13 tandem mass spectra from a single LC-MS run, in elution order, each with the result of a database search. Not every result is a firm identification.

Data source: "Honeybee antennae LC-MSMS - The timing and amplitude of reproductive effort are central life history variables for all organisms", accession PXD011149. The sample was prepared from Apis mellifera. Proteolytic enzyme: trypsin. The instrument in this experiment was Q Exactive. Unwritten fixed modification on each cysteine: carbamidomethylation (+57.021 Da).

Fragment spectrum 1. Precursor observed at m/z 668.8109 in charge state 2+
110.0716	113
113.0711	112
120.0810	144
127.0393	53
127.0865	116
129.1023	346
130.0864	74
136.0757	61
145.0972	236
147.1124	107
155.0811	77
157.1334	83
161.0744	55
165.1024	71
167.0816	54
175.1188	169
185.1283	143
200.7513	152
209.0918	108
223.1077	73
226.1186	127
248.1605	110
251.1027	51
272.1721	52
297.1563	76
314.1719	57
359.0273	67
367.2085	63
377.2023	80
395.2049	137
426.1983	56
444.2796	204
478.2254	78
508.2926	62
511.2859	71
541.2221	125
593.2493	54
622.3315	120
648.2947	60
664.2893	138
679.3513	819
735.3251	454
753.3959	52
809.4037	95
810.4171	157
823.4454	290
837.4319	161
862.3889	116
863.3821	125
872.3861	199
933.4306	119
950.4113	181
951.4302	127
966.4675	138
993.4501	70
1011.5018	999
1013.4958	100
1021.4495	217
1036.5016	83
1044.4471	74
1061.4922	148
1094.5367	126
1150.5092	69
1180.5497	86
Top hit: LAEASQAADESSR via the M+2 peak (highly likely)
Measured neutral mass: 1335.607 Da (M+2 peak)
Stretches of unproven order: L1-A2, E10-S12
What each peak is: 175.1188 y1; 478.2254 y4; 593.2493 y5; 664.2893 y6; 735.3251 y7; 863.3821 y8; 950.4113 y9; 1021.4495 y10; 1150.5092 y11; 185.1283 b2; 314.1719 b3; 157.1334 a2

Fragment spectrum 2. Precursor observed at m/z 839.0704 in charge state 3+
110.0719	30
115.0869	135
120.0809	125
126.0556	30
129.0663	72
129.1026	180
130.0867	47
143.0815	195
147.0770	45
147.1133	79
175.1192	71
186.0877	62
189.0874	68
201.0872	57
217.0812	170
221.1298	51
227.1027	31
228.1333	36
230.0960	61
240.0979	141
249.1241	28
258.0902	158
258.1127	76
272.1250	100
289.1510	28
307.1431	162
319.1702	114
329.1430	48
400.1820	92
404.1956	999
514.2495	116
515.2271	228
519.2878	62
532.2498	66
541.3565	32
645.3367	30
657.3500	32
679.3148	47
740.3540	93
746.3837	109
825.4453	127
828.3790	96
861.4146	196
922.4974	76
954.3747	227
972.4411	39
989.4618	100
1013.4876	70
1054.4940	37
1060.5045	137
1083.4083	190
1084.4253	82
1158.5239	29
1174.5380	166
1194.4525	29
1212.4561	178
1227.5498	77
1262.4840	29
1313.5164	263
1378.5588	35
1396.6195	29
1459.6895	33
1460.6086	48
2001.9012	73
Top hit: AAEQLNANDKDGINAQDTIQPCK via the M+1 peak (almost certain)
Measured neutral mass: 2514.189 Da (M+1 peak)
Stretches of unproven order: N6-K10, D11-G12
What each peak is: 147.1133 y1; 307.1431 y2; 404.1956 y3; 532.2498 y4; 645.3367 y5; 746.3837 y6; 861.4146 y7; 989.4618 y8; 1060.5045 y9; 1174.5380 y10; 1459.6895 y13; 2001.9012 y18; 143.0815 b2; 272.1250 b3; 400.1820 b4; 1227.5498 b12; 129.1026 y1-H2O; 130.0867 y1-NH3; 515.2271 y4-NH3; 258.1127 y4-NH3++; 972.4411 y8-NH3; 115.0869 a2; 186.0877 int(NA); 189.0874 int(DT-CO); 201.0872 int(AE); 217.0812 int(DT); 228.1333 int(LN); 230.0960 int(PC-CO); 258.0902 int(PC); 329.1430 int(AEQ)

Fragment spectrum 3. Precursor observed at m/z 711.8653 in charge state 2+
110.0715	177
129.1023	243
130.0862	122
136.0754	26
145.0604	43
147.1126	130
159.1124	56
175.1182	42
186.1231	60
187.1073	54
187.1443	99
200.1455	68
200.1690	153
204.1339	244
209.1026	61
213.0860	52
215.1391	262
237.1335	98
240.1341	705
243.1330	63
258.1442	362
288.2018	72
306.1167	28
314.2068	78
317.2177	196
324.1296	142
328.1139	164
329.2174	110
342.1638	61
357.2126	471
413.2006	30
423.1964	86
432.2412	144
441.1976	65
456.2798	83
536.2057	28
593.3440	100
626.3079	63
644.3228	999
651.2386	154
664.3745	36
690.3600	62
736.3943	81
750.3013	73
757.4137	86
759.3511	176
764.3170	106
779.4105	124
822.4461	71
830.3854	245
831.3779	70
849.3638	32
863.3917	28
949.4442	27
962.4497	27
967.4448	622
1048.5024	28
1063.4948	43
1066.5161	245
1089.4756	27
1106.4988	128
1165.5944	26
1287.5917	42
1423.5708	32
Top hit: [+43.0058]-TLVVHADPDDLGK (highly likely)
Measured neutral mass: 1421.716 Da
Stretches of unproven order: P8-D9
What each peak is: 147.1126 y1; 204.1339 y2; 317.2177 y3; 432.2412 y4; 644.3228 y6; 759.3511 y7; 830.3854 y8; 967.4448 y9; 1066.5161 y10; 1165.5944 y11; 145.0604 b1; 258.1442 b2; 357.2126 b3; 456.2798 b4; 593.3440 b5; 664.3745 b6; 779.4105 b7; 1106.4988 b10; 129.1023 y1-H2O; 130.0862 y1-NH3; 186.1231 y2-H2O; 187.1073 y2-NH3; 626.3079 y6-H2O; 949.4442 y9-H2O; 1048.5024 y10-H2O; 240.1341 b2-H2O; 329.2174 a3; 209.1026 int(HA); 213.0860 int(DP); 237.1335 int(VH); 324.1296 int(HAD); 328.1139 int(DPD); 423.1964 int(VHAD); 441.1976 int(PDDL); 110.0715 immonium H

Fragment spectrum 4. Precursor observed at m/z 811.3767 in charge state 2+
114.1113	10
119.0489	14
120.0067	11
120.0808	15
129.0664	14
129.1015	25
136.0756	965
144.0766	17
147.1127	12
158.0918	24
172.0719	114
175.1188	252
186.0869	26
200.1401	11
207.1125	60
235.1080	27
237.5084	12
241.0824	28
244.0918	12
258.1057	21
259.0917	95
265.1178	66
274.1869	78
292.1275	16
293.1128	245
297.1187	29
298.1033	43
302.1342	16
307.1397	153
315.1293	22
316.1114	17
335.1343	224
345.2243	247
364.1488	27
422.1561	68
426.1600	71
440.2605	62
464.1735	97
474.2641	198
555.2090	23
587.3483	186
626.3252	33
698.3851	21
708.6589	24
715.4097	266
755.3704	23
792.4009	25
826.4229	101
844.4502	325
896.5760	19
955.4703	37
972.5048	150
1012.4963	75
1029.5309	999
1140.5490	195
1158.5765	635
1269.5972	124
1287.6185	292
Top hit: [+43.0058]-GAYEEGQEQLEAVR (highly likely)
Measured neutral mass: 1620.739 Da
Stretches of unproven order: G1-A2
What each peak is: 175.1188 y1; 274.1869 y2; 345.2243 y3; 474.2641 y4; 587.3483 y5; 715.4097 y6; 844.4502 y7; 972.5048 y8; 1029.5309 y9; 1158.5765 y10; 1287.6185 y11; 172.0719 b2; 335.1343 b3; 464.1735 b4; 158.0918 y1-NH3; 698.3851 y6-NH3; 955.4703 y8-NH3; 1012.4963 y9-NH3; 1140.5490 y10-H2O; 1269.5972 y11-H2O; 144.0766 a2; 307.1397 a3; 186.0869 int(GQ); 207.1125 int(AY-CO); 235.1080 int(AY); 241.0824 int(EE-H2O); 258.1057 int(QE); 259.0917 int(EE); 265.1178 int(YE-CO); 293.1128 int(YE); 297.1187 int(EGQ-H2O); 298.1033 int(EEG-H2O); 315.1293 int(EGQ); 316.1114 int(EEG); 364.1488 int(AYE); 422.1561 int(YEE); 136.0756 immonium Y

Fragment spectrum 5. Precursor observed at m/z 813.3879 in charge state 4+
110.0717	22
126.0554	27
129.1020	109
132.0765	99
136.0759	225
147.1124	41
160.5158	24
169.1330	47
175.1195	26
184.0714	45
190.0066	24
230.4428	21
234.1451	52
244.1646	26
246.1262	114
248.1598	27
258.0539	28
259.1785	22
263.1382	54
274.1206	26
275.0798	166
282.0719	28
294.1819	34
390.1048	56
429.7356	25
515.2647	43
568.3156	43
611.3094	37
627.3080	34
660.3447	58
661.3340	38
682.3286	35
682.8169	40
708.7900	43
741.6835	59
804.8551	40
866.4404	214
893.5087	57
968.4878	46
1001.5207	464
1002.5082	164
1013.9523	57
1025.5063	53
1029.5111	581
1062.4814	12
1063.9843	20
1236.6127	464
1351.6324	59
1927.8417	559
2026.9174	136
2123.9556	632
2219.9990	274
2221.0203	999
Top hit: RPGSAVPSGGYPPVGGGYTEGYDRPDAYGPPR via the M+1 peak (highly likely)
Measured neutral mass: 3249.522 Da (M+1 peak)
Stretches of unproven order: R1-V6, P7-G10, G15-E20, G21-D26, A27-P31
What each peak is: 175.1195 y1; 660.3447 y6; 682.3286 y12++; 1927.8417 y18; 2026.9174 y19; 1013.9523 y19++; 2123.9556 y20; 1062.4814 y20++; 2221.0203 y21; 568.3156 b6; 866.4404 b10; 1029.5111 b11; 515.2647 b11++; 294.1819 int(PPV); 136.0759 immonium Y

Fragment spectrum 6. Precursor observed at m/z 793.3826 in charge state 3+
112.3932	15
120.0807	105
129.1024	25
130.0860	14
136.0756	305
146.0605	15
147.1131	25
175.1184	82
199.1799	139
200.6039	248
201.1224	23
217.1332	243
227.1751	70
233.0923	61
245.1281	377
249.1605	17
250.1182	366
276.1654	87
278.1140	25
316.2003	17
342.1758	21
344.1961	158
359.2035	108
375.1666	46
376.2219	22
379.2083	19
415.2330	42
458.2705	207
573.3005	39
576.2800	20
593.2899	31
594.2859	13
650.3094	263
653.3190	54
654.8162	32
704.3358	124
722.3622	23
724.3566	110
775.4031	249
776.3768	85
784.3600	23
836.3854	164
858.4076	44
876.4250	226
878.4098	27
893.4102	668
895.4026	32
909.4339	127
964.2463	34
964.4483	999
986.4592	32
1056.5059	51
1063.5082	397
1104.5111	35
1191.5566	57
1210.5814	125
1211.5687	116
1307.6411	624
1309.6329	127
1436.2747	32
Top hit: LHQNTQYTSLSDITAMDVPSR via the M+1 peak (about even); alternatively LHQNTQ[+0.9840]YTSLSDITAMDVPSR (less likely); alternatively LHQN[+0.9840]TQYTSLSDITAMDVPSR (less likely)
The 1 Da shift has two readings: isotope or deamidation.
Measured neutral mass: 2377.126 Da (M+1 peak)
What each peak is (first sequence): 175.1184 y1; 359.2035 y3; 458.2705 y4; 573.3005 y5; 704.3358 y6; 876.4250 y8; 1191.5566 y11; 379.2083 b3; 722.3622 b6; 986.4592 b8; 245.1281 y2-NH3; 342.1758 y3-NH3; 858.4076 y8-H2O; 576.2800 b5-H2O; 136.0756 immonium Y

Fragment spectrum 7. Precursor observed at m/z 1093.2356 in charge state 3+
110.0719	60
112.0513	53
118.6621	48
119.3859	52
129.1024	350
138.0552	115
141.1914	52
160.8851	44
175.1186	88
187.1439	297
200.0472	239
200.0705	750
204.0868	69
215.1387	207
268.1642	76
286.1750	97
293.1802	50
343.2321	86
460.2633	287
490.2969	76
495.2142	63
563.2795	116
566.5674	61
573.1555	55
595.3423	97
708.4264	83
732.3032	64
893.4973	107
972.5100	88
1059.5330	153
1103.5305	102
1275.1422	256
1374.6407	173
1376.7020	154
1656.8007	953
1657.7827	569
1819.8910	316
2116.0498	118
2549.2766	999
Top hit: TIAAENKPGETIGPLKPNAGEESVANLDWVR via the M+1 peak (highly likely)
Measured neutral mass: 3276.685 Da (M+1 peak)
Stretches of unproven order: T1-I2, A4-K7, P8-K16, P17-A19, G20-E22, V24-D28, W29-V30
What each peak is: 175.1186 y1; 460.2633 y3; 972.5100 y8; 1059.5330 y9; 1374.6407 y12; 1656.8007 y15; 2549.2766 y24; 1275.1422 y24++; 215.1387 b2; 286.1750 b3; 268.1642 b3-H2O; 187.1439 a2

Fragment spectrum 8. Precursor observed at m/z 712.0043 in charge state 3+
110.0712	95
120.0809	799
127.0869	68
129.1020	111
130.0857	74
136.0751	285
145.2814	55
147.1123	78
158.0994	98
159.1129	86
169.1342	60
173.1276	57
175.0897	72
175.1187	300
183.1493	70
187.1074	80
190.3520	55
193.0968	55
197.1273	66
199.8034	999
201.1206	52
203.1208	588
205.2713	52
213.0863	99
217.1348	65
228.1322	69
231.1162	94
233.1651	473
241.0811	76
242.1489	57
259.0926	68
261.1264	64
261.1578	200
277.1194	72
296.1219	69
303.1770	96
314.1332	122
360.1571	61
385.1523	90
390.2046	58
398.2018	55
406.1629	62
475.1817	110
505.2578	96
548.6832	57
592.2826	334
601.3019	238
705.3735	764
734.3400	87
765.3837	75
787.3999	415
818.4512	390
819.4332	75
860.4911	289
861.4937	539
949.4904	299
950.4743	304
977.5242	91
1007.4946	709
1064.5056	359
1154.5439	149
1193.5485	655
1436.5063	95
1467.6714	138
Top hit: LFEEFPDTFGYSVSHTTR via the M+1 peak (almost certain)
Measured neutral mass: 2132.991 Da (M+1 peak)
Stretches of unproven order: L1-F2, E4-F5, P6-T8, S12-V13, S14-T17
What each peak is: 175.1187 y1; 601.3019 y5; 787.3999 y7; 950.4743 y8; 1007.4946 y9; 1154.5439 y10; 1467.6714 y13; 734.3400 y13++; 261.1578 b2; 390.2046 b3; 233.1651 a2; 296.1219 int(PDT-H2O); 314.1332 int(PDT); 110.0712 immonium H; 120.0809 immonium F; 136.0751 immonium Y

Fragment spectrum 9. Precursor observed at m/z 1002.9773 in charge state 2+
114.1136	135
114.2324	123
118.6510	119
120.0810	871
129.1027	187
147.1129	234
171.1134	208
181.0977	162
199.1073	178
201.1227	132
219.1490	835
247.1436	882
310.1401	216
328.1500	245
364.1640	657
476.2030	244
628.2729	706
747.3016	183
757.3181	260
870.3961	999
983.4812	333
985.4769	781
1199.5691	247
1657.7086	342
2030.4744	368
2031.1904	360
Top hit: FVTPTEMQSLLETYGCK via the M+1 peak (highly likely)
Measured neutral mass: 2003.940 Da (M+1 peak)
Stretches of unproven order: F1-V2, T3-S9, T13-Y14, G15-C16
What each peak is: 147.1129 y1; 364.1640 y3; 628.2729 y5; 757.3181 y6; 870.3961 y7; 983.4812 y8; 247.1436 b2; 129.1027 y1-H2O; 219.1490 a2; 171.1134 int(TP-CO); 181.0977 int(TP-H2O); 199.1073 int(TP); 201.1227 int(VT); 310.1401 int(PTE-H2O); 328.1500 int(PTE); 120.0810 immonium F

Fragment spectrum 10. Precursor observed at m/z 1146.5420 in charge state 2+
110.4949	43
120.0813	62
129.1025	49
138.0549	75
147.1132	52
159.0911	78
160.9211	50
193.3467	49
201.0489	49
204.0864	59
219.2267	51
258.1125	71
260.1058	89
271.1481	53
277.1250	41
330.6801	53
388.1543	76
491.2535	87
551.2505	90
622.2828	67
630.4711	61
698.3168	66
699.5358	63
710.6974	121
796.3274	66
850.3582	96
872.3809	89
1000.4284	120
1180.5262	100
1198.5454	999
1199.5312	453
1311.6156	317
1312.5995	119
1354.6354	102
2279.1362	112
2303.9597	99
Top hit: LAMQEFM[+15.9949]ILPTGASSFSDAMK via the M+1 peak (about even); alternatively LAM[+15.9949]QEFMILPTGASSFSDAMK via the M+1 peak (less likely)
The fragments leave the site open.
Measured neutral mass: 2291.069 Da (M+1 peak)
What each peak is (first sequence): 147.1132 y1; 551.2505 y5; 698.3168 y6; 872.3809 y8; 1000.4284 y10; 1198.5454 y12; 1311.6156 y13; 129.1025 y1-H2O; 1180.5262 y12-H2O; 850.3582 b7-NH3; 260.1058 int(MQ); 120.0813 immonium F

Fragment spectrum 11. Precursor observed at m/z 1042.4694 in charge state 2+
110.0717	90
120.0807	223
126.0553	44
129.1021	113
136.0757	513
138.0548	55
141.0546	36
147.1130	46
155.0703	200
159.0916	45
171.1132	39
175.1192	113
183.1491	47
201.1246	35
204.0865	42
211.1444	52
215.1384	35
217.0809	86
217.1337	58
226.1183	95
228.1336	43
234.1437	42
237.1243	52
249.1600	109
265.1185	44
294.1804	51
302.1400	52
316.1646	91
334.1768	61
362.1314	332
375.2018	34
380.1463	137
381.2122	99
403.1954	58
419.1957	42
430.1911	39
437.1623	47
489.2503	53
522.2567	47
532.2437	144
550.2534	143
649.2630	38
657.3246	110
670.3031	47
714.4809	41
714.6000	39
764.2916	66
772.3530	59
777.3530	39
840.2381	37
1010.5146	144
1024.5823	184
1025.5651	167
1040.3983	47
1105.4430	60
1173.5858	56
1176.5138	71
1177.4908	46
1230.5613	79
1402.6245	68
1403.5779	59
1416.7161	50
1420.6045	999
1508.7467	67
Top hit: DTYIGIPFASMDDFEFSK via the M+1 peak (almost certain)
Measured neutral mass: 2082.924 Da (M+1 peak)
Stretches of unproven order: D1-T2, I4-G5, P7-A9, S10-D12, F14-E15
What each peak is: 147.1130 y1; 234.1437 y2; 381.2122 y3; 657.3246 y5; 772.3530 y6; 1105.4430 y9; 1420.6045 y12; 217.0809 b2; 380.1463 b3; 550.2534 b5; 129.1021 y1-H2O; 1402.6245 y12-H2O; 1403.5779 y12-NH3; 362.1314 b3-H2O; 532.2437 b5-H2O; 522.2567 a5; 171.1132 int(IG); 183.1491 int(IP-CO); 211.1444 int(IP); 237.1243 int(TY-CO); 265.1185 int(TY); 316.1646 int(PFA); 334.1768 int(YIG); 403.1954 int(PFAS); 649.2630 int(PFASMD); 120.0807 immonium F; 136.0757 immonium Y

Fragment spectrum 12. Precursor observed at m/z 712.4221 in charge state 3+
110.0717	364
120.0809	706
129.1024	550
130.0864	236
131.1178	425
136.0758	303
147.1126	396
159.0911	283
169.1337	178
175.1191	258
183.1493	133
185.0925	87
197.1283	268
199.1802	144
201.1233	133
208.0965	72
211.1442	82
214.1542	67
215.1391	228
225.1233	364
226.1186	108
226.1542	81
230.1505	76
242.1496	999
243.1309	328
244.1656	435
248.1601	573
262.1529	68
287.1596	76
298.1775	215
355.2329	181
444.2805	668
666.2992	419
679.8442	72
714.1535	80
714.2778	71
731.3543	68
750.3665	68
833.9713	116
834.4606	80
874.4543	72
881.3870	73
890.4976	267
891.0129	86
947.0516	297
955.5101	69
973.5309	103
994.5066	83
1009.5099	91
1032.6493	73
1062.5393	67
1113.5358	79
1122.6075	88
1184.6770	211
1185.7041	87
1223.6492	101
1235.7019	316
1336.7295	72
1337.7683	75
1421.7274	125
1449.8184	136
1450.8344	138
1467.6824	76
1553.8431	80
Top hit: LQILDALDRPLIDLTPVTK via the M+1 peak (highly likely)
Measured neutral mass: 2134.244 Da (M+1 peak)
Stretches of unproven order: L1-Q2, D5-T15, P16-V17
What each peak is: 147.1126 y1; 248.1601 y2; 444.2805 y4; 833.9713 y15++; 947.0516 y17++; 242.1496 b2; 355.2329 b3; 129.1024 y1-H2O; 130.0864 y1-NH3; 230.1505 y2-H2O; 225.1233 b2-NH3; 214.1542 a2; 298.1775 int(TPV)

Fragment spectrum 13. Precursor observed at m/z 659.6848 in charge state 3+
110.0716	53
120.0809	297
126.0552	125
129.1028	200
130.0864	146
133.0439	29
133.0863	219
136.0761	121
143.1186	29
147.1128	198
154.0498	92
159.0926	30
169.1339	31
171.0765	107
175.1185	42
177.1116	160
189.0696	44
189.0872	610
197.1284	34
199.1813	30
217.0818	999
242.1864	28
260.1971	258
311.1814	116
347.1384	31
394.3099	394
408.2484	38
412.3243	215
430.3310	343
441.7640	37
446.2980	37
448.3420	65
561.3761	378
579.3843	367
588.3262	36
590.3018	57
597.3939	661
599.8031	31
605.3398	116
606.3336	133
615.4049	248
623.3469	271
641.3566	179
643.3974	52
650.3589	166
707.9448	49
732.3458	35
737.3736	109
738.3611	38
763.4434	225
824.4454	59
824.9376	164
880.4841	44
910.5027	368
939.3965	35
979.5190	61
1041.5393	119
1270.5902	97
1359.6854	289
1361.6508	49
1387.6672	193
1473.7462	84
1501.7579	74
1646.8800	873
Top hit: SEIPGRPLELFMCSVLK via the M+1 peak (almost certain)
Measured neutral mass: 1976.033 Da (M+1 peak)
Stretches of unproven order: S1-E2, P4-E9, L10-F11, S14-V15
What each peak is: 147.1128 y1; 260.1971 y2; 446.2980 y4; 606.3336 y5; 737.3736 y6; 1646.8800 y14; 880.4841 y15++; 217.0818 b2; 979.5190 b9; 129.1028 y1-H2O; 130.0864 y1-NH3; 242.1864 y2-H2O; 189.0872 a2; 311.1814 int(PGR); 347.1384 int(CSV); 650.3589 int(PGRPLE); 120.0809 immonium F; 133.0439 immonium C(cam)